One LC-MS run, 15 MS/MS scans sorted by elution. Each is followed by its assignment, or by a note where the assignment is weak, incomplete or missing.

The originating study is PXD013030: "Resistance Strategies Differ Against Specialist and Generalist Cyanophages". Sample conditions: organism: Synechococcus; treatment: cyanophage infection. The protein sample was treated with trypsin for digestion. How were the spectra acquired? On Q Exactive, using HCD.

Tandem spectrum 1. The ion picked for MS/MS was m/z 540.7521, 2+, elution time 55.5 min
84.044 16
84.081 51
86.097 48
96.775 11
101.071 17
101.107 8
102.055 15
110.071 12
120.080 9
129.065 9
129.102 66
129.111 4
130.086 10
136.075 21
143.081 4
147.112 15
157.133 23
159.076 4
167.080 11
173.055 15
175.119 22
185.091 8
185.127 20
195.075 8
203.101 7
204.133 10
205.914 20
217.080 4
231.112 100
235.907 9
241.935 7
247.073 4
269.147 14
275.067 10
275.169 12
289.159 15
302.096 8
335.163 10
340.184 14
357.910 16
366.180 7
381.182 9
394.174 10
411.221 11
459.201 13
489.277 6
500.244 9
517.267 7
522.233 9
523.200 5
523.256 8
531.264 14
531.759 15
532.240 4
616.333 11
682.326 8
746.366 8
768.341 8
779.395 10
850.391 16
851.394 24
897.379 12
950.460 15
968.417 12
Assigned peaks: 84.04 Imm-E-H2O, 84.08 Imm-K-NH3, 101.07 Imm-Q, 101.11 Imm-K, 102.06 Imm-E, 129.10 y1-H2O, 130.09 y1-NH3, 136.08 Imm-Y, 147.11 y1, 173.06 b2, 302.10 b3, 500.24 y4-NH3, 517.27 y4, 532.24 precursor-NH3++, 616.33 y5, 779.40 y6
Candidate: GN[Deamidated]EYVQQNK
P(correct): 0.85
Other possibilities: -
Modifications: deamidation on N2; Monoisotopic mass: 1079.4884 Da; Precursor error: +1.2 ppm; Precursor neutral mass: 1079.490 Da

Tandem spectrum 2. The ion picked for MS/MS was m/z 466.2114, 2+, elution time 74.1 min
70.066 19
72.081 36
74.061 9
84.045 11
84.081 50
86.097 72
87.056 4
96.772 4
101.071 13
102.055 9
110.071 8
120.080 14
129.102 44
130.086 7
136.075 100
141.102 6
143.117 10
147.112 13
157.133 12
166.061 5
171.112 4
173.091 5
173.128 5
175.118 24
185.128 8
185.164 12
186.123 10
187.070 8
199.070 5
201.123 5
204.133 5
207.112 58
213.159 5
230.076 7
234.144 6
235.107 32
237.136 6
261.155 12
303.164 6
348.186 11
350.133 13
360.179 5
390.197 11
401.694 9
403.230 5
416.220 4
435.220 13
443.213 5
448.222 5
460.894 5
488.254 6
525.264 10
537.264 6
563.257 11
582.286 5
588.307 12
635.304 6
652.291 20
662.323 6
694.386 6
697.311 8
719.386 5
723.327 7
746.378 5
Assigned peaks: 84.08 Imm-K-NH3, 87.06 Imm-N, 120.08 Imm-F, 136.08 Imm-Y, 207.11 a2, 235.11 b2, 261.16 y2, 303.16 internal-SSK, 348.19 y3, 350.13 b3, 435.22 y4, 582.29 y5, 697.31 y6
Candidate: YADFSSKN
P(correct): 0.75
Other possibilities: -
Precursor neutral mass: 930.408 Da

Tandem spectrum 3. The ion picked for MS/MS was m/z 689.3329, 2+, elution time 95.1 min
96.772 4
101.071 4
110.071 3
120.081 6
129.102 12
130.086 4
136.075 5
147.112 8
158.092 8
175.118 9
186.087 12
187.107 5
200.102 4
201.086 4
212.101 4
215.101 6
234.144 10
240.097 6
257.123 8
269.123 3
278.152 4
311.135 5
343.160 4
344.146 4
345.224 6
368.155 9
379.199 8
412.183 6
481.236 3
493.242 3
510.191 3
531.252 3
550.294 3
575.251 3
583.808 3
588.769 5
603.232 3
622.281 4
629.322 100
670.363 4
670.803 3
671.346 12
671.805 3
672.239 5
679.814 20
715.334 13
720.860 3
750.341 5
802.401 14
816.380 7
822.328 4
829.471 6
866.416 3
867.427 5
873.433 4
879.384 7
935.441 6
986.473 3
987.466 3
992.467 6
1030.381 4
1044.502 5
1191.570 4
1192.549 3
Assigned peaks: 101.07 a1, 129.10 y1-H2O, 130.09 y1-NH3, 147.11 y1, 158.09 a2, 186.09 b2, 234.14 y2, 240.10 b3-NH3, 257.12 b3, 368.16 b4-NH3, 481.24 b5-NH3, 493.24 y4, 622.28 y5, 679.81 precursor-H2O++, 750.34 y6, 879.38 y7, 992.47 y8, 1191.57 y10
Candidate: QGAQLEQEMQSK picked at isotope +1
P(correct): 0.90
Other possibilities: -
Modifications: none; Monoisotopic mass: 1375.6402 Da; Precursor neutral mass: 1376.651 Da (M+1 peak)

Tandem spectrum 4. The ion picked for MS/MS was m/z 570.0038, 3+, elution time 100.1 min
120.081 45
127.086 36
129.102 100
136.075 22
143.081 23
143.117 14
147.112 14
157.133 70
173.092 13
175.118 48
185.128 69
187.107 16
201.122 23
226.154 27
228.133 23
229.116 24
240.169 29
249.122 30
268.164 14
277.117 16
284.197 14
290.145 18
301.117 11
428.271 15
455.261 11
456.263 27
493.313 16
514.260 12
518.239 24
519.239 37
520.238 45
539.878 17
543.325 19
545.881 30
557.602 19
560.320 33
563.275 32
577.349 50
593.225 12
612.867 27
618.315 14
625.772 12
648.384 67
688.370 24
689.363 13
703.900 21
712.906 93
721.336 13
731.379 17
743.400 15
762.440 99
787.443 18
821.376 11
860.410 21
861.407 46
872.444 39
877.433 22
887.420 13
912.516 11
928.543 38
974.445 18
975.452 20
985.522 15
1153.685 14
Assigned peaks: 129.10 y1-H2O, 147.11 y1, 157.13 a2, 185.13 b2, 284.20 b3, 456.26 y8-NH3++, 577.35 y10++, 612.87 y11++, 648.38 y12++, 703.90 y13-H2O++, 712.91 y13++, 762.44 y14++, 928.54 y8, 1153.69 y10
Candidate: ALVEAAPKPIK[Carbamidomethyl]EGISK
P(correct): 0.30
Other possibilities: ALVEAAPKPIKE[Carbamidomethyl]GISK (prob. 0.05)
Same sequence; the site is what is uncertain.
Precursor neutral mass: 1706.990 Da

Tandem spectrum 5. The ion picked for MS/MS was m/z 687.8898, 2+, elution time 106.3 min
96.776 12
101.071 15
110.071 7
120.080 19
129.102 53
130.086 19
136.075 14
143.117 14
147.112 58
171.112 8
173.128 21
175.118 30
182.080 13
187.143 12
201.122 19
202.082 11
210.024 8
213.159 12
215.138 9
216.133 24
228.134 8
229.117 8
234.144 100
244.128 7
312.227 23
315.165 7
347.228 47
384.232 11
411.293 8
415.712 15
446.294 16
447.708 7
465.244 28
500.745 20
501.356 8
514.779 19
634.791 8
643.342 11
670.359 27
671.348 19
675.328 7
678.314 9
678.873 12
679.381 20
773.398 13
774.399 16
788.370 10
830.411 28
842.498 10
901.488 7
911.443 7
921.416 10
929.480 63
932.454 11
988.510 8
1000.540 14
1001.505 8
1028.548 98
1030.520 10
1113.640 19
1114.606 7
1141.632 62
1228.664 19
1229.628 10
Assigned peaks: 101.07 Imm-Q, 129.10 y1-H2O, 130.09 y1-NH3, 136.08 Imm-Y, 147.11 y1, 173.13 internal-IS-CO, 201.12 internal-IS, 213.16 internal-VI, 216.13 y2-H2O, 228.13 internal-VQ, 234.14 y2, 312.23 internal-VVI, 347.23 y3, 384.23 b3, 415.71 b7++, 446.29 y4, 465.24 b8++, 514.78 b9++, 679.38 precursor-NH3++, 773.40 b6, 830.41 b7, 901.49 a8, 929.48 b8, 1028.55 b9, 1113.64 a10, 1141.63 b10, 1228.66 b11
Candidate: RVQPYEGVVISK
P(correct): 0.99
Other possibilities: -
Modifications: none; Monoisotopic mass: 1373.7667 Da; Precursor error: -1.2 ppm; Precursor neutral mass: 1373.765 Da

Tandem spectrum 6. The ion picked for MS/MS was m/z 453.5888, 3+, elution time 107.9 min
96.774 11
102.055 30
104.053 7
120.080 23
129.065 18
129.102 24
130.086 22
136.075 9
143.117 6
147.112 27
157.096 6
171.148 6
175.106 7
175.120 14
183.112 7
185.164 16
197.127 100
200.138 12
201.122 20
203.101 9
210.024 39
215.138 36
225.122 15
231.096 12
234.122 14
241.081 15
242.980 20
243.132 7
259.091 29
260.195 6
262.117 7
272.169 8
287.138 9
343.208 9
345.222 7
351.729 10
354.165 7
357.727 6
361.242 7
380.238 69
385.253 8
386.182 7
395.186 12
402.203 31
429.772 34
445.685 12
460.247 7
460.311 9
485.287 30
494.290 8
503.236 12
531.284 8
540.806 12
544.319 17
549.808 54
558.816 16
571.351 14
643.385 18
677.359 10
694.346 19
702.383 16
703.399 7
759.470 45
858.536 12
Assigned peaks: 102.06 a1, 129.10 y1-H2O, 130.09 y1-NH3, 147.11 y1, 215.14 a2, 225.12 b2-H2O, 243.13 b2, 260.20 y2, 351.73 y6++, 354.17 b3-H2O, 361.24 y3, 380.24 y7++, 429.77 y8++, 460.31 y4, 485.29 y9-H2O++, 494.29 y9++, 549.81 y10-H2O++, 558.82 y10++, 759.47 y7, 858.54 y8
Candidate: EIEEVGGK[Carbamidomethyl]VTLK
P(correct): 0.75
Other possibilities: -
Precursor neutral mass: 1357.745 Da

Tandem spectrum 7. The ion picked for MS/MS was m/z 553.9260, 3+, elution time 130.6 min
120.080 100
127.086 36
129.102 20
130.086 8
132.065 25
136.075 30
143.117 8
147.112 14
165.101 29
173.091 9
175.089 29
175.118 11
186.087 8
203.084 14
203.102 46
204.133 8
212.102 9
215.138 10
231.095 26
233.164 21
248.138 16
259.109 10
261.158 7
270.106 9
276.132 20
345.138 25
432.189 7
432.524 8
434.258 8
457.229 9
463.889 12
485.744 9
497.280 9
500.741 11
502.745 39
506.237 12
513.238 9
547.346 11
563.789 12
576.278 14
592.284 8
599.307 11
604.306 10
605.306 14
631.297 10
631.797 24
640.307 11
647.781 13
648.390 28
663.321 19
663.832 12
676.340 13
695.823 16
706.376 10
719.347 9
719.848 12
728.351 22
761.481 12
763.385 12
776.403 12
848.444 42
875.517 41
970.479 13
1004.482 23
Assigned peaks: 175.09 a2, 175.12 y1, 203.08 b2, 457.23 y8++, 485.74 y9++, 563.79 y11++, 592.28 y5, 599.31 y12++, 663.32 y6, 663.83 y13++, 719.35 y14-H2O++, 719.85 y14-H2O++ isotope, 728.35 y14++, 776.40 y7, 970.48 y9
Candidate: AMEEAGVGHLASLC[Carbamidomethyl]GR picked at isotope +2
P(correct): 0.90
Other possibilities: -
Modifications: carbamidomethylation on C14; Monoisotopic mass: 1656.7712 Da; Precursor neutral mass: 1658.756 Da (M+2 peak)

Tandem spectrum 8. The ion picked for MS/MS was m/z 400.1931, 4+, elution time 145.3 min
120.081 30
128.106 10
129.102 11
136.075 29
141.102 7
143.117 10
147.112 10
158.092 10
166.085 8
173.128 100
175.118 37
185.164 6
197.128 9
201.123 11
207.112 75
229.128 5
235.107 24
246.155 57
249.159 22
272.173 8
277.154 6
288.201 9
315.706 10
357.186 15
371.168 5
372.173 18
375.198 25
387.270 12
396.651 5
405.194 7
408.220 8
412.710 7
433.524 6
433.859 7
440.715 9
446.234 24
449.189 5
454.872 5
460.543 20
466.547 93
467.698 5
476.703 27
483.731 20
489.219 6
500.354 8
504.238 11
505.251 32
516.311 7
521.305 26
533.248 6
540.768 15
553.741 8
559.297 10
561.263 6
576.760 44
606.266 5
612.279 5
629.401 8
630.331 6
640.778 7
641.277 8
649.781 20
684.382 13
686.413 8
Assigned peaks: 158.09 y1-NH3, 173.13 a2, 175.12 y1, 201.12 b2, 229.13 y2-NH3, 246.16 y2, 357.19 y3-H2O, 375.20 y3, 446.23 y4, 449.19 y8++, 606.27 y11++, 640.78 y12-H2O++, 641.28 y12-H2O++ isotope, 649.78 y12++
Candidate: SIVSNSIINADAEAR with a calcium ion in place of two protons (+37.947 Da); the site is not settled
P(correct): 0.90
Other possibilities: -
Precursor neutral mass: 1596.743 Da

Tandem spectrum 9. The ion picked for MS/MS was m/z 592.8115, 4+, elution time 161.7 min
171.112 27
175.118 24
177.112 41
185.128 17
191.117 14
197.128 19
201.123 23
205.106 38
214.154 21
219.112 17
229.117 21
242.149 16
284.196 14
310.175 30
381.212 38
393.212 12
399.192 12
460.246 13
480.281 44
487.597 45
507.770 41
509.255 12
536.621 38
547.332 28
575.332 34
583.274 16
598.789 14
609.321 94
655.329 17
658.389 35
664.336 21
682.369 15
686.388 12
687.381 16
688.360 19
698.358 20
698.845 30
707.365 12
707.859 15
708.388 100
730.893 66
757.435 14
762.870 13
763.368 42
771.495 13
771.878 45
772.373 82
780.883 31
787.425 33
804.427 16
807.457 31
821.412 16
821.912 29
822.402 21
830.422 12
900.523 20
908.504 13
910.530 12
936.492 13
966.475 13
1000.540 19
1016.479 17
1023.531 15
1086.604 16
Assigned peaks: 171.11 internal-VA, 201.12 internal-LS, 214.15 a2, 229.12 internal-EV, 242.15 b2, 310.18 y2, 381.21 y3, 480.28 y4, 609.32 y5, 664.34 b12-NH3++, 708.39 y6, 771.88 b14-H2O++, 772.37 b14-NH3++, 780.88 b14++, 807.46 y7, 821.41 b15-H2O++, 821.91 b15-H2O++ isotope, 830.42 b15++, 936.49 y8, 1016.48 b9-NH3, 1023.53 y9
Candidate: QLSTEVHTHPTLSEVVEVAYK picked at isotope +1
P(correct): 0.90
Other possibilities: -
Modifications: none; Monoisotopic mass: 2366.2118 Da; Precursor neutral mass: 2367.217 Da (M+1 peak)

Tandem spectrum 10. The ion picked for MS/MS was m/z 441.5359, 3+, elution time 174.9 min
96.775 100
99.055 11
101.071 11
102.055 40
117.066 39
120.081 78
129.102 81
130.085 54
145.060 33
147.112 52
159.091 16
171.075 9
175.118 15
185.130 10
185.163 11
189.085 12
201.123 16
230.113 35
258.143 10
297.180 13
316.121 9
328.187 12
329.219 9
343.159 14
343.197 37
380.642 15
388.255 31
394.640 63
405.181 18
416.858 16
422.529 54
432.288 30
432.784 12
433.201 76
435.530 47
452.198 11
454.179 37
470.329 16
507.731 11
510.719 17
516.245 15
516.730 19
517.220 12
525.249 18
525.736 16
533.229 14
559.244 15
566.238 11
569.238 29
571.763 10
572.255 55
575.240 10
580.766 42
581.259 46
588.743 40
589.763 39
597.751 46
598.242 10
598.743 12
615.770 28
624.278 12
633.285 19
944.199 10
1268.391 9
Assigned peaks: 101.07 Imm-Q, 102.06 Imm-E, 117.07 a2, 120.08 Imm-F, 129.10 y1-H2O, 130.09 y1-NH3, 145.06 b2, 147.11 y1, 258.14 y2-NH3, 388.26 y3, 422.53 y10+++, 435.53 precursor-H2O+++, 516.25 y8-H2O++, 525.25 y8++, 580.77 y9-H2O++, 581.26 y9-NH3++, 624.28 y10-H2O++, 633.29 y10++
Candidate: GSEFTVEFLQK plus a calcium ion in place of two protons (+37.947 Da), site not determined
P(correct): 0.90
Other possibilities: -
Precursor neutral mass: 1321.586 Da

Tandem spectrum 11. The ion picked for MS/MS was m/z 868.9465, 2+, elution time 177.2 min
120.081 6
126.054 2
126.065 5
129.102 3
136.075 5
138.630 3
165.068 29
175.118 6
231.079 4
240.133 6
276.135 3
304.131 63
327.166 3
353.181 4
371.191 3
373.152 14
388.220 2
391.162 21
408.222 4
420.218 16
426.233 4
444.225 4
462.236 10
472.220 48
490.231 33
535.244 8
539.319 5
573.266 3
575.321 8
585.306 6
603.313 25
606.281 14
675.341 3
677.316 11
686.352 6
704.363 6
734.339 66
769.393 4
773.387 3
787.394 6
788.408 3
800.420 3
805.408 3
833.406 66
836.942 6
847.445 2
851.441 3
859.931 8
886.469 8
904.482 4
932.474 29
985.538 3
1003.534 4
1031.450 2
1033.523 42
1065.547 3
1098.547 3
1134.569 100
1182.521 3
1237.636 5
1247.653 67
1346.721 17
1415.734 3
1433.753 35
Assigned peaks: 175.12 y1, 240.13 b2-CH4SO, 276.14 a2, 304.13 b2, 327.17 b3-CH4SO, 373.15 b3-H2O, 391.16 b3, 420.22 y4, 426.23 b4-CH4SO, 444.23 b8-NH3++, 462.24 a4, 472.22 b4-H2O, 490.23 b4, 535.24 y5, 539.32 b5-CH4SO, 575.32 a5, 585.31 b5-H2O, 603.31 b5, 606.28 y6, 677.32 y7, 686.35 b6-H2O, 704.36 b6, 734.34 y8, 787.39 b7-H2O, 805.41 b7, 833.41 y9, 836.94 precursor-CH4SO++, 859.93 precursor-H2O++, 886.47 b8-H2O, 904.48 b8, 932.47 y10, 985.54 b9-H2O, 1003.53 b9, 1033.52 y11, 1134.57 y12, 1247.65 y13, 1346.72 y14, 1415.73 y15-H2O, 1433.75 y15
Candidate: M[Oxidation]K[Formyl]SVITTVVGAADSASR
P(correct): 0.90
Other possibilities: -
Modifications: oxidation on M1 and formylation on K2; Monoisotopic mass: 1735.8774 Da; Precursor error: +0.6 ppm; Precursor neutral mass: 1735.878 Da

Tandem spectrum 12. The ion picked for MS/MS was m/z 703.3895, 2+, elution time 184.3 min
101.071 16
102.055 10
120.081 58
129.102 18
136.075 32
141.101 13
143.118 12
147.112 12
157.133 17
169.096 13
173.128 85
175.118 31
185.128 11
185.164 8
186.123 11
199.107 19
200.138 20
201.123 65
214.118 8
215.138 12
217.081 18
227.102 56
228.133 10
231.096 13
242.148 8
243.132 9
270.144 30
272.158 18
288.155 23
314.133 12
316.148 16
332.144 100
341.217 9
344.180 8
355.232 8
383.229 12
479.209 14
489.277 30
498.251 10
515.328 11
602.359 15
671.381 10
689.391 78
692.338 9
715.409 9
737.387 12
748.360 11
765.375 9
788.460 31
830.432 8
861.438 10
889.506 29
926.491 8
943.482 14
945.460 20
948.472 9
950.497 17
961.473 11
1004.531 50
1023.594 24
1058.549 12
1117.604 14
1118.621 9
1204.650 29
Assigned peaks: 173.13 a2, 175.12 y1, 201.12 b2, 217.08 internal-DT, 228.13 internal-LGG, 270.14 b3-H2O, 288.16 b3, 316.15 internal-SLD, 383.23 b4-H2O, 489.28 y5, 498.25 b5-H2O, 602.36 y6, 671.38 y7-H2O, 689.39 y7, 788.46 y8, 889.51 y9, 1004.53 y10, 1204.65 y12
Candidate: SLSLDTVSISLGGR picked at isotope +1
P(correct): 0.99
Other possibilities: -
Modifications: none; Monoisotopic mass: 1403.7620 Da; Precursor neutral mass: 1404.764 Da (M+1 peak)

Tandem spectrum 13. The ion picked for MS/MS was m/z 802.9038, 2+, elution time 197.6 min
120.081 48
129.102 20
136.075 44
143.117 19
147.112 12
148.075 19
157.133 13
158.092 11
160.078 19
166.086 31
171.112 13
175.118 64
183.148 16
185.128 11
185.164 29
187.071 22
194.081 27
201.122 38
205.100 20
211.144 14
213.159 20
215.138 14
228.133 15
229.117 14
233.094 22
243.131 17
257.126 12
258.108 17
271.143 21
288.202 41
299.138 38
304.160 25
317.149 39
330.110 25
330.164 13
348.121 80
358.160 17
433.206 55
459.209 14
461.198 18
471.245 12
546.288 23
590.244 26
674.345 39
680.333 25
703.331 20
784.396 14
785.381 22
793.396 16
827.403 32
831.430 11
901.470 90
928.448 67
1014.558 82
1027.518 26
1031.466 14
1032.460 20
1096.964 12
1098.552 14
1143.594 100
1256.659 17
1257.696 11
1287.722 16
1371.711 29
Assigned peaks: 158.09 y1-NH3, 175.12 y1, 185.16 internal-LV-CO, 201.12 internal-DI-CO, 205.10 a2, 213.16 internal-LV, 215.14 internal-IE-CO, 228.13 internal-VQ, 229.12 internal-DI, 233.09 b2, 243.13 internal-IE, 257.13 internal-QQ, 304.16 y2, 330.11 b3-H2O, 330.16 internal-TDI, 348.12 b3, 358.16 internal-DIE, 433.21 y3, 459.21 internal-TDIE, 471.25 internal-DIEL, 546.29 y4, 590.24 b5, 674.35 y5, 703.33 b6, 784.40 b7-H2O, 785.38 y6-NH3, 793.40 precursor-H2O++, 901.47 y7, 1014.56 y8, 1143.59 y9, 1371.71 y11
Candidate: MTDIELVQQLEER picked at isotope +1
P(correct): 0.99
Other possibilities: -
Modifications: none; Monoisotopic mass: 1602.7923 Da; Precursor neutral mass: 1603.793 Da (M+1 peak)

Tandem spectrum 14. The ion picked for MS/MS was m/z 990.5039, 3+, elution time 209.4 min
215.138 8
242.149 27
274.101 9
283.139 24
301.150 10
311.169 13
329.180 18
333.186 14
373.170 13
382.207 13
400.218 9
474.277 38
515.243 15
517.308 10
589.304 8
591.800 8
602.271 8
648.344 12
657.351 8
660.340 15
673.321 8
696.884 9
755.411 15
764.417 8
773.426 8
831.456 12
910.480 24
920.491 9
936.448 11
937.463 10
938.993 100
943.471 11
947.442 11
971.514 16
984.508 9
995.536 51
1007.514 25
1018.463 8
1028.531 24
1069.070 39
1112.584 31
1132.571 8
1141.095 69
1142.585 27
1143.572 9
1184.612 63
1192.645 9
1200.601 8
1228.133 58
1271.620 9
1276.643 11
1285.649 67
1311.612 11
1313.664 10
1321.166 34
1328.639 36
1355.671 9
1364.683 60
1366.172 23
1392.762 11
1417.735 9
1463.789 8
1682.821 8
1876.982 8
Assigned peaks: 242.15 b3, 274.10 internal-SAD, 311.17 b4-H2O, 329.18 b4, 373.17 internal-VSAD, 382.21 b5-H2O, 400.22 b5, 474.28 y4, 515.24 b6, 589.30 y5, 602.27 b7, 660.34 y6, 696.88 y12++, 755.41 y7-H2O, 773.43 y7, 910.48 y17++, 920.49 y8, 938.99 y18++, 984.51 precursor-H2O+++, 995.54 y19++, 1007.51 y9, 1069.07 y20++, 1112.58 y21++, 1132.57 y22-NH3++, 1141.10 y22++, 1184.61 y23++, 1192.65 y10, 1228.13 y24++, 1276.64 y25-H2O++, 1285.65 y25++, 1321.17 y26++, 1355.67 y27-H2O++, 1364.68 y27++, 1392.76 y12, 1463.79 y13, 1876.98 y18
Candidate: AAVSADSSGSFIGGGELASLK[Carbamidomethyl]SFIADGNKR
P(correct): 0.90
Other possibilities: -
Modifications: carbamidomethylation on K21; Monoisotopic mass: 2968.4890 Da; Precursor error: +0.3 ppm; Precursor neutral mass: 2968.490 Da

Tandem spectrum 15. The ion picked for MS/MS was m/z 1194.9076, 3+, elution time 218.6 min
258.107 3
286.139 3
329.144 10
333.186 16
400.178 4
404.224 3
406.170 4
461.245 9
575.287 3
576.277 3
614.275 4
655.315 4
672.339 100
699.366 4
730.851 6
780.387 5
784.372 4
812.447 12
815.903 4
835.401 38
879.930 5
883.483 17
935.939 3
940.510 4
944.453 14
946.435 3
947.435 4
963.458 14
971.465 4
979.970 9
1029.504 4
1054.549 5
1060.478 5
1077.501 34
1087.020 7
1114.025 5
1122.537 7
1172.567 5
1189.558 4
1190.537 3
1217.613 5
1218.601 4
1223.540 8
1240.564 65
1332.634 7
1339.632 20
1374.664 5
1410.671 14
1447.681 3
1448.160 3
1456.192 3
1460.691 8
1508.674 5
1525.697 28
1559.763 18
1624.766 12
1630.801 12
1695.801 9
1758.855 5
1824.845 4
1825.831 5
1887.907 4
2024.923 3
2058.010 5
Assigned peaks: 258.11 internal-QE, 286.14 internal-AVD, 329.14 internal-AQE, 333.19 y3, 400.18 internal-AQEA, 404.22 y4, 406.17 internal-YNQ, 461.25 y5, 575.29 y6, 655.32 y7-NH3, 672.34 y7, 699.37 b6, 730.85 b13++, 780.39 b14++, 812.45 b7, 815.90 b15++, 835.40 y8, 879.93 b16++, 883.48 b8, 935.94 b17-NH3++, 940.51 b9, 944.45 b17++, 946.44 y9-NH3, 947.44 y9-NH3 isotope, 963.46 y9, 971.47 b18-NH3++, 979.97 b18++, 1029.50 b19++, 1054.55 b10, 1060.48 y10-NH3, 1077.50 y10, 1087.02 b20++, 1114.03 b21-NH3++, 1122.54 b21++, 1217.61 b11, 1223.54 y11-NH3, 1240.56 y11, 1332.63 b12, 1339.63 y12, 1374.66 b25++, 1410.67 y13, 1447.68 b26-NH3++, 1456.19 b26++, 1460.69 b13, 1508.67 y14-NH3, 1525.70 y14, 1559.76 b14, 1624.77 y15, 1630.80 b15, 1695.80 y16, 1758.86 b16, 1824.85 y17, 1887.91 b17, 2058.01 b19
Candidate: LEAAEK[Carbamidomethyl]LAGNYDQVAQEAVDAVYNQYPNGATGR
P(correct): 0.45
Other possibilities: LEAAE[Carbamidomethyl]KLAGNYDQVAQEAVDAVYNQYPNGATGR (prob. 0.15); LE[Carbamidomethyl]AAEKLAGNYDQVAQEAVDAVYNQYPNGATGR (prob. 0.15)
Same sequence; the site is what is uncertain.
Precursor neutral mass: 3581.701 Da